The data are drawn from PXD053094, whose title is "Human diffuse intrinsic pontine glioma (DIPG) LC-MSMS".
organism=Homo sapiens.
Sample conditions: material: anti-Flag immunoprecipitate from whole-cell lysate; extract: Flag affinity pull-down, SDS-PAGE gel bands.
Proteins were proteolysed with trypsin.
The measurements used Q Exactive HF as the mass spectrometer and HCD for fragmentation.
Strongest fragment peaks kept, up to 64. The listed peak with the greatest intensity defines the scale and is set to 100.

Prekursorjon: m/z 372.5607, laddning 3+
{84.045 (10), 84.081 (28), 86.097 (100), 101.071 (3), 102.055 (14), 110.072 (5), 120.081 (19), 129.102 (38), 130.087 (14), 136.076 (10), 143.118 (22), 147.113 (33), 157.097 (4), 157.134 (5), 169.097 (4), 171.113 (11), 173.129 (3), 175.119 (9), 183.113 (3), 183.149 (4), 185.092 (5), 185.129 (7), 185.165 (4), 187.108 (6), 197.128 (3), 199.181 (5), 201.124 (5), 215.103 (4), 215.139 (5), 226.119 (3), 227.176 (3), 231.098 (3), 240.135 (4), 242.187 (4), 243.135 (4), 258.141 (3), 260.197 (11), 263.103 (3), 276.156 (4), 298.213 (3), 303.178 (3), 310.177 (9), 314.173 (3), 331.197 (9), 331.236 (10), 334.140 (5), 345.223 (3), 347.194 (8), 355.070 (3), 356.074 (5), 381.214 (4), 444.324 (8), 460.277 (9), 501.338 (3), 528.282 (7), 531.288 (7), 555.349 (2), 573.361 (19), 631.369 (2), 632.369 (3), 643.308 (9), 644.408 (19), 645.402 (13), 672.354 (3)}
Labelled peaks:
147.113,y1 +K
260.197,y2 +L
331.236,y3 +A
444.324,y4 +I
573.361,y5 +E
644.408,y6 +A
242.187,b2 +LK
672.354,b6
129.102,y1-H2O
130.087,y1-NH3
555.349,y5-H2O
298.213,internal IAL
314.173,internal AEI
84.045,immonium E-H2O
84.081,immonium K-NH3
86.097,immonium L/I
102.055,immonium E
Putative peptide: LKTEAEIALK (0.99)
Modifications: none; Calculated mass: 1114.6598 Da; Mass error: +0.4 ppm; Share of listed intensity explained: 54%; Cleavages seen: 7 of 9; Protein match: Plectin (PLEC, Q15149); Location: 1985-1994; Protein's organism: Homo sapiens; Measured neutral mass: 1114.660 Da; Order not fixed by the main ion series: L1-K2, T3-E4